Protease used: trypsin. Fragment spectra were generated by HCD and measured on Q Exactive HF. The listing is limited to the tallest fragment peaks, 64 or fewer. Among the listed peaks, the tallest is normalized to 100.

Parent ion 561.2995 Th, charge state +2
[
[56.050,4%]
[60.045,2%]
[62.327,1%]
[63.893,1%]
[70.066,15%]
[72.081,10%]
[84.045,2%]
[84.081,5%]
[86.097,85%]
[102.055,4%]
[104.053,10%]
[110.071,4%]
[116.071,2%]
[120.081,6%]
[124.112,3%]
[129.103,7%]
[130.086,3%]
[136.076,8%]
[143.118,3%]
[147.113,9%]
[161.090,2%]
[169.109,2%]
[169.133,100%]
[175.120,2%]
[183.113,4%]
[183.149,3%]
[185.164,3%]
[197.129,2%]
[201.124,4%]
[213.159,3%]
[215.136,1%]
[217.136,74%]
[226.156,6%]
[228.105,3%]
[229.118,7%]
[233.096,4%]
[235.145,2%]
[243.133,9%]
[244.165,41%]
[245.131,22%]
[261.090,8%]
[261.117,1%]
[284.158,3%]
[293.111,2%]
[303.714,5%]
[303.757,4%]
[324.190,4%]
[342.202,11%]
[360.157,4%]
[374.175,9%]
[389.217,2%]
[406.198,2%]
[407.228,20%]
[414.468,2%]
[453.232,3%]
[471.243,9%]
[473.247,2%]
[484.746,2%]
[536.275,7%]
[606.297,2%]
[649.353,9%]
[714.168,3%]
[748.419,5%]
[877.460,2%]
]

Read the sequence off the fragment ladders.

A neutral mass of 1120.584 Da follows from the precursor at m/z 561.2995 with charge 2+.

y series read C-terminus first; origin at water plus a proton (19.018):
y1 147.113: +128.095 = K
y2 244.165: +97.052 = P
y3 407.228: +163.063 = Y
y4 536.275: +129.047 = E
y5 649.353: +113.078 = L/I
y6 748.419: +99.066 = V
y7 877.460: +129.041 = E
From the final y ion to the full peptide (MH+): 244.13 = maybe F + P, or L/I + M; order not shown

The b ions, taken from the N-terminus, build up from a proton (1.007):
b2 245.131: +244.124 = maybe F + P, or L/I + M; order not shown
b3 374.175: +129.044 = E
b4 473.247: +99.072 = V

So far the sequence reads <244.124>EVLEYPK, with masses in place of the unread parts. Leu and Ile weigh the same, so both are written L.

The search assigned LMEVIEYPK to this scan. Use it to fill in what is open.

LM weighs 244.125, for the gap of 244.124.
Calculated mass 1120.584 Da; observed 1120.584 Da.

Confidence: 0.99
Assigned peaks:
70.066  Imm-P
72.081  Imm-V
84.045  Imm-E-18
84.081  Imm-K-17
86.097  Imm-L/I
102.055  Imm-E
104.053  Imm-M
129.103  y1-18
130.086  y1-17
136.076  Imm-Y
147.113  y1
185.164  int. VI-28
201.124  int. EV-28
213.159  int. VI
217.136  a2
226.156  y2-18
229.118  int. EV
233.096  int. ME-28
243.133  int. IE
244.165  y2
245.131  b2
261.090  int. ME
293.111  int. EY
324.190  int. EVI-18
342.202  int. EVI
360.157  int. MEV
374.175  b3
389.217  y3-18
406.198  int. IEY
407.228  y3
471.243  int. EVIE
473.247  b4
536.275  y4
649.353  y5
748.419  y6
877.460  y7